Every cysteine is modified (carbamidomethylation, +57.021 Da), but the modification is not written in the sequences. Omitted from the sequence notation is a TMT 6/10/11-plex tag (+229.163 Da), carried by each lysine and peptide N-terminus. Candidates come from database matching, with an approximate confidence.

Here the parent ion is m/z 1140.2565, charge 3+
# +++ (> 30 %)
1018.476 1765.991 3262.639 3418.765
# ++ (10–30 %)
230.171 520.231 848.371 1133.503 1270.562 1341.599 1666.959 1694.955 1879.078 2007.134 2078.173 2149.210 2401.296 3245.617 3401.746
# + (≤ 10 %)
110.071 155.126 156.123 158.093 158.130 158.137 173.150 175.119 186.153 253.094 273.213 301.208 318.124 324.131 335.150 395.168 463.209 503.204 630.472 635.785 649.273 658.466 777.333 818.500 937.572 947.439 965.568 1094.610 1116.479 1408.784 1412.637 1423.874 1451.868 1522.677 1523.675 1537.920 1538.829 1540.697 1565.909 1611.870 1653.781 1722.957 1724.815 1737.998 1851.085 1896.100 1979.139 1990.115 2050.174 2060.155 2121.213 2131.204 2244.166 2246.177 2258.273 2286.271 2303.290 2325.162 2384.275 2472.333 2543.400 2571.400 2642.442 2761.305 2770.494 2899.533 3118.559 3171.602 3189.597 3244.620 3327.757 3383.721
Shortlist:
1) AKCFEKNEAIQAAHDAVAQEGQCR (very high, 99%)
PTMs: only the fixed ones; Molecular formula: C136[13C]12H239N40[15N]3O45S2; Source protein: Ubiquitin carboxyl-terminal hydrolase isozyme L1 (UCHL1, P09936); Precursor neutral mass: 3417.748 Da; Stretches of unproven order: none
Interpreted peaks: 175.119 [y1], 335.150 [y2], 463.209 [y3], 520.231 [y4], 649.273 [y5], 777.333 [y6], 848.371 [y7], 947.439 [y8], 1018.476 [y9], 1133.503 [y10], 1270.562 [y11], 635.785 [y11²⁺], 1341.599 [y12], 1412.637 [y13], 1540.697 [y14], 1653.781 [y15], 1724.815 [y16], 2325.162 [y19], 2761.305 [y22], 3118.559 [y23], 301.208 [b1], 658.466 [b2], 818.500 [b3], 965.568 [b4], 1094.610 [b5], 1451.868 [b6], 1565.909 [b7], 1694.955 [b8], 1765.991 [b9], 1879.078 [b10], 2007.134 [b11], 2078.173 [b12], 2149.210 [b13], 2286.271 [b14], 2401.296 [b15], 2472.333 [b16], 2571.400 [b17], 2642.442 [b18], 2770.494 [b19], 2899.533 [b20], 158.093 [y1-NH3], 318.124 [y2-NH3], 503.204 [y4-NH3], 1116.479 [y10-NH3], 1522.677 [y14-H2O], 1523.675 [y14-NH3], 1990.115 [b11-NH3], 2060.155 [b12-H2O], 2131.204 [b13-H2O], 2384.275 [b15-NH3], 273.213 [a1], 630.472 [a2], 937.572 [a4], 1423.874 [a6], 1537.920 [a7], 1666.959 [a8], 1737.998 [a9], 1851.085 [a10], 1979.139 [a11], 2050.174 [a12], 2121.213 [a13], 2258.273 [a14], 2543.400 [a17], 3418.765 [precursor], 253.094 [internal-HD], 324.131 [internal-AHD], 395.168 [internal-AAHD], 110.071 [immonium H], 230.171 [tag ion]

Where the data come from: Origin (species): Homo sapiens. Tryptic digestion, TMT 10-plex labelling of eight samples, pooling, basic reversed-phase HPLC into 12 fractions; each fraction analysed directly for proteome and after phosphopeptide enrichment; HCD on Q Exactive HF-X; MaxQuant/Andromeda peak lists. Experimental condition: strain: iPSC line with NKX2-1 GFP and SFTPC tdTomato reporters; material: iPSC-derived alveolar epithelial type 2 cells; genotype: doxycycline-inducible KRAS G12D in AAVS1; extract: whole proteome; tmt mix: doxycycline vs vehicle. Protein digestion was performed with trypsin. Which instrument? Q Exactive HF-X. Multiply charged fragments may be listed at their singly charged m/z, since the data were charge-deconvoluted.